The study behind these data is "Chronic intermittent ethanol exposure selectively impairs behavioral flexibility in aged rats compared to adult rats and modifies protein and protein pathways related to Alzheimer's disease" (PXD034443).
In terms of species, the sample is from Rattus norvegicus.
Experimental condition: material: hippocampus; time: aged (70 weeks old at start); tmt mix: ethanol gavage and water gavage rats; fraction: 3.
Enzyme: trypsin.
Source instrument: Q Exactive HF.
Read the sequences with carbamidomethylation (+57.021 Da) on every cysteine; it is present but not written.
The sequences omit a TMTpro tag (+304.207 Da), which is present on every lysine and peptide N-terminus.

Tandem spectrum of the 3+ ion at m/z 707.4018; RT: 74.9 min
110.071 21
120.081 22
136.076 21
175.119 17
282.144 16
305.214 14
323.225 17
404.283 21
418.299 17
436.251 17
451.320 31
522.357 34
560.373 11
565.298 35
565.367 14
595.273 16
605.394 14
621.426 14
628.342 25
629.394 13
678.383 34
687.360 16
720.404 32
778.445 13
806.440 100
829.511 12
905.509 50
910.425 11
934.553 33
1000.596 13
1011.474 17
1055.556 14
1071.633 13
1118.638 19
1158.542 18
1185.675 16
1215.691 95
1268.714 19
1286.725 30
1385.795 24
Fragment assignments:
451.320	y1+ +K
522.357	y2+ +A
621.426	y3+ +V
934.553	y6+ +PTD
1118.638	y8+ +PS
1215.691	y9+ +P
436.251	b1+ +M
565.298	b2+ +E
678.383	b3+ +I
806.440	b4+ +Q
905.509	b5+ +V
778.445	a4+
282.144	int. PPS
595.273	int. PPSPTD
305.214	tag ion
Peptide: MEIQVPPSPTDVAK
Certainty: confident
Modified residues: only the fixed ones
Mass error: -0.4 ppm
Intensity explained: 54%
Cleavages seen: 10 of 13
Source protein: Rho GTPase-activating protein 21 (Arhgap21, A0A8I6GDA1)
Location: 250-263
Protein's organism: Rattus norvegicus
Observed mass: 2119.184 Da
Order taken from the database: P7-S8, P9-D11